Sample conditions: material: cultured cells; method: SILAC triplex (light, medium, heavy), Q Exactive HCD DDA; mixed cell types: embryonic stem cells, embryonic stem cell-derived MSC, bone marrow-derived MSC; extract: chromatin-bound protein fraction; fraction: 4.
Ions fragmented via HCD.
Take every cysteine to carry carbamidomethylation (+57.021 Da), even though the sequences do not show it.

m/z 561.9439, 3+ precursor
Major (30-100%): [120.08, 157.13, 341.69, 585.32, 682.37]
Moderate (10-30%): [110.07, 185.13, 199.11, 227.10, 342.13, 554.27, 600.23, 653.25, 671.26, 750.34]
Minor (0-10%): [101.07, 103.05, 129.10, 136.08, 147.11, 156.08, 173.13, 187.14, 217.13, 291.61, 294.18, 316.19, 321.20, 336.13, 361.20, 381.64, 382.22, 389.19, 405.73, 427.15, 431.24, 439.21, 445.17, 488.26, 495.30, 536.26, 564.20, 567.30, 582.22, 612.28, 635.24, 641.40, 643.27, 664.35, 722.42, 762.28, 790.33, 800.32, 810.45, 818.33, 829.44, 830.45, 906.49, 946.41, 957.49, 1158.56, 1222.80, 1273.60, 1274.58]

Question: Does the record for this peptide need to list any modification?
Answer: Nope.

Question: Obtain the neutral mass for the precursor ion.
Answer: 1682.810 Da, which is the difference m/z − 1.00728 multiplied by 3.

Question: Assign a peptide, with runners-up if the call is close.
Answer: ALPEDGGSGAFPPGHFK, 99%

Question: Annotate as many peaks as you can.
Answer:
imm. H 110.07
imm. F 120.08
y_1-H2O 129.10
y_1 147.11
a_2 157.13
b_2 185.13
int. PE-CO 199.11
int. PE 227.10
y_2 294.18
y_6²⁺ 341.69
int. PED 342.13
int. PPGH 389.19
y_3 431.24
int. PGHF 439.21
y_4 488.26
int. PPGHF 536.26
y_5 585.32
y_6 682.37
y_15²⁺ 750.34
y_7 829.44
y_9 957.49
y_12 1158.56
y_13 1273.60